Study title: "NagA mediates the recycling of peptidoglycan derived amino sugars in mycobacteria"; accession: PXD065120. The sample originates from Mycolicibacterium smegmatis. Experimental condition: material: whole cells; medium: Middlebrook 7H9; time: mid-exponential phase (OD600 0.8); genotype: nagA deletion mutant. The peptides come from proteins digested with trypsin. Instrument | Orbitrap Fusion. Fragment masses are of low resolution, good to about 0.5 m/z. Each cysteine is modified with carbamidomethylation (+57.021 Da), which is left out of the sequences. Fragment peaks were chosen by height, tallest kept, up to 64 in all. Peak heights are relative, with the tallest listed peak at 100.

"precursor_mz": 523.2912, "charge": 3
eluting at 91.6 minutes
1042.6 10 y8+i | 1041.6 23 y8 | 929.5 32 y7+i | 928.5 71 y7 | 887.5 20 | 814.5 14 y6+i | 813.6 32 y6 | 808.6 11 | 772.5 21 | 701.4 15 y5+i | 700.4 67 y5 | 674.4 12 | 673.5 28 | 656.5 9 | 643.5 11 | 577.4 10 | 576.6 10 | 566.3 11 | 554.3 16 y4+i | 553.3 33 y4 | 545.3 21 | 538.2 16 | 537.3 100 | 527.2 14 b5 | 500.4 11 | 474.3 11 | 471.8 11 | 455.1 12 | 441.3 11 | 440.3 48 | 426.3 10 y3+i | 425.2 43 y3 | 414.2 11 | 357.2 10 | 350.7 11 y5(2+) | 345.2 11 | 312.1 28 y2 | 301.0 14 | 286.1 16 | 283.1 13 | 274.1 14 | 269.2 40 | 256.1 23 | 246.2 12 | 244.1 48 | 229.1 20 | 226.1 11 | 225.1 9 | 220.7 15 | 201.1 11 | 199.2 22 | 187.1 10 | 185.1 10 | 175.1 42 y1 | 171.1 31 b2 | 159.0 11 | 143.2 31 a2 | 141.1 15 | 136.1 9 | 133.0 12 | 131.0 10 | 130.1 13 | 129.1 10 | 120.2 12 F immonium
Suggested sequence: LGLDQIDLFQLHR
Match confidence: confident
Modified residues: none
Elemental formula: C71H114N20O20
Monoisotopic mass: 1566.8518 Da
Share of listed intensity explained: 41%
Bonds covered: 9 of 12
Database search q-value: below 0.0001
Observed mass: 1566.852 Da
Residues whose order the peaks leave open: L1-G2, L3-Q5